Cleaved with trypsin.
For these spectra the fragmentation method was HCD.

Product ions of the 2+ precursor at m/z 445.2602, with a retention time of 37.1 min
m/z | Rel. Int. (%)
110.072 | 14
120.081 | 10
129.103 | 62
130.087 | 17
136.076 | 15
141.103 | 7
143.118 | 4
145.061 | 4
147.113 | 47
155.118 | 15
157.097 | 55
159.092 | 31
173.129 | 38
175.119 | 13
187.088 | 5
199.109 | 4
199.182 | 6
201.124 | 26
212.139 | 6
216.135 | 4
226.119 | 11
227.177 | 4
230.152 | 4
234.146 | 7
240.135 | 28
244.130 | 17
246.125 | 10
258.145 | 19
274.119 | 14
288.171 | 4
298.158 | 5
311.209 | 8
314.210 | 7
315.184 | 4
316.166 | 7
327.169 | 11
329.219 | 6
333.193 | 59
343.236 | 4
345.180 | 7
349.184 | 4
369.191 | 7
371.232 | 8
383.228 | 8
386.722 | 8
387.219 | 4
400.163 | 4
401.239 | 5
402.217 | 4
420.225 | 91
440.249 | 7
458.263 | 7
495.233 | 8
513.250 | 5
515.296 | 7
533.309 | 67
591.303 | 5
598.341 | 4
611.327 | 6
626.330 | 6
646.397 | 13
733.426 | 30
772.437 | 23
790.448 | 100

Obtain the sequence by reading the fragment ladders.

The 2+ precursor at m/z 445.2602 corresponds to a neutral mass of 888.506 Da.

y ladder as read from the C-terminus, with water plus a proton (19.018) as the base:
y1 147.113: +128.095 = K
y2 333.193: +186.080 = W
y3 420.225: +87.032 = S
y4 533.309: +113.084 = L/I
y5 646.397: +113.088 = L/I
y6 733.426: +87.029 = S
y7 790.448: +57.022 = G
Gap from the last y ion to MH+: 99.07 = V

In the b series, reading runs from the N-terminus and begins at a proton (1.007):
b? 157.097: +156.090 = possibly R, or G + V
b? 244.130: +87.033 = S

The sequence assigned to this spectrum is VGSIISWK, and its computed mass is 888.507 Da. The steps do not tell L from I, so the letters chosen there are not shown by the ladders.

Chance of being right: 0.99
Interpreted peaks: 790.45 (y7) | 420.23 (y3) | 533.31 (y4) | 129.10 (a2) | 333.19 (y2) | 157.10 (b2) | 147.11 (y1) | 173.13 (SI-28 internal) | 159.09 (W immonium) | 733.43 (y6) | 240.14 (GSI-18 internal) | 201.12 (SI internal) | 772.44 (y7-18) | 258.15 (GSI internal) | 130.09 (y1-17) | 244.13 (b3) | 274.12 (SW internal) | 646.40 (y5) | 226.12 (b3-18) | 246.13 (SW-28 internal) | 371.23 (GSII internal) | 386.72 (y7-18^2) | 316.17 (y2-17) | 314.21 (SII internal) | 515.30 (y4-18) | 199.18 (II-28 internal) | 401.24 (SIIS internal) | 145.06 (GS internal) | 315.18 (y5-17^2) | 402.22 (y3-18) | 216.14 (a3) | 227.18 (II internal) | 387.22 (y7-17^2)